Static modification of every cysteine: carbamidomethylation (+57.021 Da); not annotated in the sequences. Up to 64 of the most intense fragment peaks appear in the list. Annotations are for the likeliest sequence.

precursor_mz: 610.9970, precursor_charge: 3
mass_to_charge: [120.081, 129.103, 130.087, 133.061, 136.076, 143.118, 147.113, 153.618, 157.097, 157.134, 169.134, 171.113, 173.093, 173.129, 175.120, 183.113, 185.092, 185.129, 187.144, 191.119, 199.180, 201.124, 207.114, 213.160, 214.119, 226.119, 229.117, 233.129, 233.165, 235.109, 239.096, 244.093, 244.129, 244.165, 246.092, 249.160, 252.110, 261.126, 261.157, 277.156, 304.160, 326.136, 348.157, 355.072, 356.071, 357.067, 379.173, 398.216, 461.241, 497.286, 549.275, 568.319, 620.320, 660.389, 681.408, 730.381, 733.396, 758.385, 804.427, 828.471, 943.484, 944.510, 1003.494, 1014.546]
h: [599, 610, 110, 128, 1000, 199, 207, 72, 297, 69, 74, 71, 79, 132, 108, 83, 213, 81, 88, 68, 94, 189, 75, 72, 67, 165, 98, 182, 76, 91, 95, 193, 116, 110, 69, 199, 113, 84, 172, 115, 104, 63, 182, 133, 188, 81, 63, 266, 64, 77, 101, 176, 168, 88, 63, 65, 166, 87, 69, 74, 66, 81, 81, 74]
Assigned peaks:
120.081  imm(F)
129.103  y(1)-H2O
130.087  y(1)-NH3
136.076  imm(Y)
143.118  internal AV-CO
147.113  y(1)
157.097  a(2)
157.134  internal IA-CO
171.113  internal AV
185.092  b(2)
185.129  internal IA
201.124  internal ID-CO
229.117  internal ID
233.129  internal PY-CO
244.129  y(2)-NH3
249.160  internal YL-CO
252.110  internal HN
261.126  internal PY
261.157  y(2)
277.156  internal YL
348.157  b(3)
398.216  y(3)
461.241  b(4)
497.286  y(4)
568.319  y(5)
620.320  y(11)-H2O^2
681.408  y(6)
828.471  y(7)
1014.546  y(9)
Candidates: {"SPYLIDKADFIAVHNK": 0.99}
Molecular formula: C85H131N21O24
Calculated mass: 1829.9676 Da
Error: +0.9 ppm
Intensity explained: 64%
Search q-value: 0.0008
Neutral mass: 1829.969 Da

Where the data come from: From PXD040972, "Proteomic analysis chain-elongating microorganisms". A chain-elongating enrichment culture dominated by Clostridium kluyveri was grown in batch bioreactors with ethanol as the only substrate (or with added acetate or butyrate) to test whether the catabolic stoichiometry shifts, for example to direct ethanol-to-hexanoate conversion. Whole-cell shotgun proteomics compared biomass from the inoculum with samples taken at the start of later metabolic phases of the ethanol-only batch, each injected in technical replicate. Recorded for this sample: organism: Clostridium kluyveri-dominated enrichment culture; material: cell pellet; medium: mineral medium. The proteins were cleaved with trypsin. Measured on Q Exactive (HCD).